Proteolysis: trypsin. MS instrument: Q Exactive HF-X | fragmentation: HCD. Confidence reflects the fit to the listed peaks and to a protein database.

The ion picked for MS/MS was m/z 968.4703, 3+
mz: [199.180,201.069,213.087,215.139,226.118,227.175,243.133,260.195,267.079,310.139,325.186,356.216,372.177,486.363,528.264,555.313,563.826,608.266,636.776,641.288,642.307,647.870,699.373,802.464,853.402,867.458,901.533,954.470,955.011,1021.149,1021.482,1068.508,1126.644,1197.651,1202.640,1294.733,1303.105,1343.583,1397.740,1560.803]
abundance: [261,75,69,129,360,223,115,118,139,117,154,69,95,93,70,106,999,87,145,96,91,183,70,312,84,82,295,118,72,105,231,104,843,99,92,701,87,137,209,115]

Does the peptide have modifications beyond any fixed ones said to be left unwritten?
Yes, it bears oxidation on M13.

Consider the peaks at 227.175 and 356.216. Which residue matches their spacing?
The gap is 129.041, which matches glutamate (E), residue mass 129.043.

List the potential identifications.
1. LLEGDGGPNTGGM(+15.99)GAYCPAPQVSNDLLLK - 99%

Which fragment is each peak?
563.826 = y10(2+), 1126.644 = y10, 1294.733 = y12, 226.118 = int. PQ, 802.464 = y7, 901.533 = y8, 199.180 = a2, 227.175 = b2, 1397.740 = y13, 647.870 = y12(2+), 325.186 = int. PQV, 267.079 = int. YC, 1343.583 = b15, 215.139 = int. LE-CO, 260.195 = y2, 1560.803 = y14, 243.133 = int. LE, 555.313 = y10-NH3(2+), 641.288 = int. PQVSND, 486.363 = y4, 642.307 = b7, 853.402 = b9, 201.069 = int. CP, 699.373 = y13(2+), 528.264 = b5, 356.216 = b3

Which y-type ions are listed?
y2, y4, y7, y8, y10, y12, y13 and y14.

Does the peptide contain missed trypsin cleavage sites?
No site was missed.